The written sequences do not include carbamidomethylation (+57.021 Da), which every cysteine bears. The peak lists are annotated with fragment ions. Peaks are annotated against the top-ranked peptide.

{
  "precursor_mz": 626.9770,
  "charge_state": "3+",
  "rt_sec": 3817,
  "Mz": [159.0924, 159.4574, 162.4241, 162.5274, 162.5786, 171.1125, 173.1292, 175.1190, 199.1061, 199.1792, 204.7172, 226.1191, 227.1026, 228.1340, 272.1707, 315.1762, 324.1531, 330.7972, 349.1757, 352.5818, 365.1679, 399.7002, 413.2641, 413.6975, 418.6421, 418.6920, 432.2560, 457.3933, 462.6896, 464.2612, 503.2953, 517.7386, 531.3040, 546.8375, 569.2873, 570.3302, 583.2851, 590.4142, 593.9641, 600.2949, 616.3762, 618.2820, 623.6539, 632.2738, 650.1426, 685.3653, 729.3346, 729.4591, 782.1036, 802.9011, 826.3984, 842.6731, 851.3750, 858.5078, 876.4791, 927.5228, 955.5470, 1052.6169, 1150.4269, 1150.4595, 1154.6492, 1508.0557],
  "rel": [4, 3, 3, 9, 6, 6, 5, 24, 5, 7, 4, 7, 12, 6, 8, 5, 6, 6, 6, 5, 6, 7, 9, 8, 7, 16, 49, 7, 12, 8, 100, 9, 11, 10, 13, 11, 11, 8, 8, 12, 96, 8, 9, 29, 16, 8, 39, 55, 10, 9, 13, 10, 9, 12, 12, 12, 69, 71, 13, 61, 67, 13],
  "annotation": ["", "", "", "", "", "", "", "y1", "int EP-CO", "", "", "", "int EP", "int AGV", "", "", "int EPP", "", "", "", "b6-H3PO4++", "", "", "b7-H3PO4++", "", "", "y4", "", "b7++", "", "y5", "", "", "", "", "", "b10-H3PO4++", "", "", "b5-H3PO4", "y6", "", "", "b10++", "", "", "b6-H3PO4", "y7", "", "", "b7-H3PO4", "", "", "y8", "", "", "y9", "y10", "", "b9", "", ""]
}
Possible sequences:
* RKS[Phospho]MDEPPEIIAGVTR 99%
Mods: phosphorylation on S3 | Molecular formula: C76H132N23O28PS | Explained intensity: 63% | Cleavages seen: 8 of 15

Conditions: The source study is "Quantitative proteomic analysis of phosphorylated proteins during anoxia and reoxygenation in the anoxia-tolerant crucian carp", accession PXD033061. The sample derives from Carassius carassius. Sample conditions: material: brain; extract: phosphopeptides (TiO2 enrichment). Protein digestion was performed with trypsin. Spectra were acquired on Q Exactive.